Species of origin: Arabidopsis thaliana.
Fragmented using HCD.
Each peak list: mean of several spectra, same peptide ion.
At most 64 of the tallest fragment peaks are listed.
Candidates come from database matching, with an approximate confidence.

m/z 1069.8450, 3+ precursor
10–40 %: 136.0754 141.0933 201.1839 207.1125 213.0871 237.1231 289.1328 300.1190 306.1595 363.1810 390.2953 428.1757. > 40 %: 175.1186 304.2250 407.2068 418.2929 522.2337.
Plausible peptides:
#1 (+304.21)-LPDSFRPSSNPGTGDFEVTYVDDTMR (low, 60%)
Interpreted peaks: 136.08 = immonium Y | 175.12 = y1+ | 213.09 = int(PD) | 289.13 = y2-NH3+ | 300.12 = int(PDS) | 306.16 = y2+ | 407.21 = y3+ | 418.29 = b1+ | 428.18 = int(PGTGD) | 522.23 = y4+